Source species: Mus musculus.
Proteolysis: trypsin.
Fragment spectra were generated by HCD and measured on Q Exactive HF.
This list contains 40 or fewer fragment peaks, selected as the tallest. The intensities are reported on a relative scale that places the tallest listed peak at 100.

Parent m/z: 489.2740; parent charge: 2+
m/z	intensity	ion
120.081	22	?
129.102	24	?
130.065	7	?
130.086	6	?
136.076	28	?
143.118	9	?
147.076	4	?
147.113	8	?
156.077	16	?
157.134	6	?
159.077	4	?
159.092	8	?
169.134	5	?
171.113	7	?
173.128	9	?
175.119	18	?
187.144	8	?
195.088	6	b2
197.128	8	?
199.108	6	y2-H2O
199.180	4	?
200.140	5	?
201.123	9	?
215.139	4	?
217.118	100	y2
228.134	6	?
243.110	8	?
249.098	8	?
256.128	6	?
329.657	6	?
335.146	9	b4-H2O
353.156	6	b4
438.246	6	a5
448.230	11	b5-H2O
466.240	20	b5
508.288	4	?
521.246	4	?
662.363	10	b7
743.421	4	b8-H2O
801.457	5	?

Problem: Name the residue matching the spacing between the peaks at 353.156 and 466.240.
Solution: The match is leucine or isoleucine (L/I): gap 113.084, residue mass 113.084.

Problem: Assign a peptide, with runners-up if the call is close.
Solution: HGGTIPVVPT
Certainty: 0.99